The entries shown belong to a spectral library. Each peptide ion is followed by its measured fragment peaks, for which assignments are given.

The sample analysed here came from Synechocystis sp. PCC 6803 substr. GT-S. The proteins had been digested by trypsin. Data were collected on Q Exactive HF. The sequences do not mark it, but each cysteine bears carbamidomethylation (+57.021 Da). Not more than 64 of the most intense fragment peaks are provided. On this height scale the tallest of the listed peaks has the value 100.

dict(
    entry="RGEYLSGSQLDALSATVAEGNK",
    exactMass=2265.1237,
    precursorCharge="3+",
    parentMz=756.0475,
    ions={876.44: (100, "y9"), 978.46: (49, "b9"), 789.41: (43, "y8"), 718.37: (39, "y7"), 1277.61: (36, "b12"), 603.79: (35, "b11^2"), 518.26: (34, "y5"), 619.32: (32, "b5"), 989.53: (29, "y10"), 639.31: (25, "b12^2"), 617.33: (24, "y6"), 1175.58: (21, "y12"), 706.35: (19, "b6"), 318.18: (18, "y3"), 447.22: (18, "y4"), 763.38: (17, "b7"), 1206.57: (17, "b11"), 758.35: 16, 546.27: (16, "b10^2"), 915.44: 14, 850.40: (14, "b8"), 1060.56: (13, "y11"), 480.73: (12, "b9-18^2"), 1091.54: (11, "b10"), 695.85: (11, "b13^2"), 858.43: (10, "y9-18"), 300.16: (10, "int LDA"), 594.79: (9, "b11-18^2"), 506.24: (8, "b4"), 489.74: (8, "b9^2"), 1288.67: (8, "y13"), 229.12: (8, "int LD"), 425.71: (8, "b8^2"), 832.40: (8, "b8-18"), 986.51: 8, 730.37: 7, 1390.69: (7, "b13"), 630.31: (7, "b12-18^2"), 771.40: (7, "y8-18"), 201.12: (7, "int LS"), 299.06: 7, 254.15: 4, 357.18: (4, "int QLD"), 588.26: 4, 1064.55: 4, 416.70: (4, "b8-18^2"), 216.10: (4, "int SQ"), 1157.59: (3, "y12-18"), 586.27: 3, 198.09: (3, "int SQ-18"), 210.03: 3, 1056.63: 3, 341.18: 3, 273.12: (3, "int GSQ"), 214.08: 3, 730.86: 3, 343.17: (3, "b3"), 429.09: 3, 877.60: 3, 739.87: 3, 1179.63: 3, 187.07: (3, "int GE"), 537.77: 3, 971.52: (3, "y10-18")}
)
Estimated confidence: 0.99

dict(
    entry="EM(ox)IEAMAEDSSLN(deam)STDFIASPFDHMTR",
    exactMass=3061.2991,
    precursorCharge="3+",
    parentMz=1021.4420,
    ions={1061.48: (100, "y9"), 903.41: (99, "y7"), 1171.52: (93, "y21^2"), 990.45: (65, "y8"), 572.24: (63, "b5-18"), 259.07: (63, "b2-18"), 277.08: (62, "b2"), 1136.00: (58, "y20^2"), 372.16: (54, "b3-18"), 501.20: (52, "b4-18"), 1237.04: (47, "y22^2"), 1071.48: (45, "y19^2"), 1272.56: (42, "y23^2"), 544.26: (39, "y4"), 906.82: 38, 1624.74: (38, "y14"), 314.17: (37, "int IEA"), 344.16: 36, 1739.77: (34, "y15"), 1013.97: (34, "y18^2"), 1321.63: (32, "y11"), 870.39: (31, "y15^2"), 1393.63: (31, "y25^2"), 1337.09: (31, "y24^2"), 1174.58: (29, "y10"), 261.09: 28, 243.13: (25, "int IE"), 1171.04: 22, 812.87: (22, "y14^2"), 390.17: (21, "b3"), 703.28: (20, "b6-18"), 721.29: (20, "b6"), 1023.34: 20, 906.50: 20, 970.44: (18, "y17^2"), 926.93: (18, "y16^2"), 1537.69: (18, "y13"), 1345.08: 18, 452.21: (18, "y7^2"), 233.09: (17, "int MT"), 590.25: (17, "b5"), 1005.31: 17, 1126.99: (16, "y20-18^2"), 495.73: (15, "y8^2"), 1280.57: 15, 1135.51: 15, 1538.71: 14, 1436.68: (14, "y12"), 792.33: (13, "b7"), 1013.47: 13, 213.09: (13, "b2-64"), 1216.62: 13, 276.17: (12, "y2"), 1162.52: (12, "y21-18^2"), 519.20: (12, "b4"), 356.16: 12, 574.25: 12, 1244.54: 11, 659.29: (11, "y5"), 1263.56: (11, "y23-18^2"), 348.12: 11, 1070.99: 11, 921.37: (11, "b8"), 930.99: 10}
)
Estimated confidence: 0.99